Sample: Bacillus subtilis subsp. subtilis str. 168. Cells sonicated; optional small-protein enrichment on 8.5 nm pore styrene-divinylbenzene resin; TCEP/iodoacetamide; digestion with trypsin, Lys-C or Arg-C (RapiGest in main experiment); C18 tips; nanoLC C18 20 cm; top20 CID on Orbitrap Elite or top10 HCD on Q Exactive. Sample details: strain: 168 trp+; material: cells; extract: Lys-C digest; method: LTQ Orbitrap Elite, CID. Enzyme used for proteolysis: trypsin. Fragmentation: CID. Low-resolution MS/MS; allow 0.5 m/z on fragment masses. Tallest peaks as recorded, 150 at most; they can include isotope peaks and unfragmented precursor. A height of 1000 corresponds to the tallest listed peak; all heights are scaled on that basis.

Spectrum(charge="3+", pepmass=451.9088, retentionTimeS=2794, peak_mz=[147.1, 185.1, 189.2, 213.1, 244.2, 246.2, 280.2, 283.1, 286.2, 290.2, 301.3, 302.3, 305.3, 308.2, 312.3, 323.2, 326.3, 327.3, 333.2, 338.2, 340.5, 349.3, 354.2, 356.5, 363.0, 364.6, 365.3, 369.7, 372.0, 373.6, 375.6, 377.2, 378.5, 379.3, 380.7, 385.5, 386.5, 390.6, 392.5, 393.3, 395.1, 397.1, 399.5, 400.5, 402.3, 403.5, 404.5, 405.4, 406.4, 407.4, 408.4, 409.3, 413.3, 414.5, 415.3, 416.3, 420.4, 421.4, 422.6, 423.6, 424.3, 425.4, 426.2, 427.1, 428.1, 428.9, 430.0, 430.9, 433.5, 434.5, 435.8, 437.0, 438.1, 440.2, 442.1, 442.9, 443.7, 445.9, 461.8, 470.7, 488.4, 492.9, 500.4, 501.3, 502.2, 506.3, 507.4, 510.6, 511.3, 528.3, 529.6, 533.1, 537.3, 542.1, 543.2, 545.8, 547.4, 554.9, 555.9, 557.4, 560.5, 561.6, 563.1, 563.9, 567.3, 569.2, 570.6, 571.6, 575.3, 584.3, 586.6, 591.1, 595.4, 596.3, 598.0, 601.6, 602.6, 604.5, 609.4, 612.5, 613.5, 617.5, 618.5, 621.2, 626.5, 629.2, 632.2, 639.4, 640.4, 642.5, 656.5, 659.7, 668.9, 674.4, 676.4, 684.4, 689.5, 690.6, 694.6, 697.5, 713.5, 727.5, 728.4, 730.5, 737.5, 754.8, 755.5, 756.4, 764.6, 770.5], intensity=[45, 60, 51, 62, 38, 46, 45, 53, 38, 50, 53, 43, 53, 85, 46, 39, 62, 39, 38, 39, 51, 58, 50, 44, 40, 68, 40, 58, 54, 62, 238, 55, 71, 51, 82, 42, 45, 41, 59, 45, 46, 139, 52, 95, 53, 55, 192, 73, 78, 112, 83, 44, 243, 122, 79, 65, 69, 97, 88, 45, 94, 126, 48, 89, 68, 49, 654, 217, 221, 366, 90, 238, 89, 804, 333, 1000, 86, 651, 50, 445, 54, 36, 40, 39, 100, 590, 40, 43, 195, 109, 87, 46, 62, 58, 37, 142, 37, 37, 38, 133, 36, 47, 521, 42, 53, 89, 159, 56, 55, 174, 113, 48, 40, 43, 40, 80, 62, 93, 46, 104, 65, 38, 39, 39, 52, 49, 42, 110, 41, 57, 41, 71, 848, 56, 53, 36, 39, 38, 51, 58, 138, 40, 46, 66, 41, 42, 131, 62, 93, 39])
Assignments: 147.1 (y1 +K) | 246.2 (y2 +V) | 333.2 (y3 +S) | 584.3 (y5 +NH) | 697.5 (y6 +I) | 413.3 (y7++ +Q) | 470.7 (y8++ +D) | 506.3 (y9++ +A) | 563.1 (y10++ +L) | 770.5 (b7) | 442.9 (b8++ +N) | 511.3 (b9++ or b5-H2O) | 604.5 (b11++ or y11-H2O++) | 445.9 (precursor-H2O+++)
Rank 1: QTLADQINHSVK
Est. probability: 0.99
Other candidates: none
Formula: C57H96N18O20
Monoisotopic mass: 1352.7048 Da
Precursor mass error: -0.2 ppm
Protein match: Polyketide biosynthesis malonyl CoA-acyl carrier protein transacylase PksC (pksC, O34825)
Position in protein: 236-247
Taxon: Bacillus subtilis
Order not shown by the fragments: Q1-T2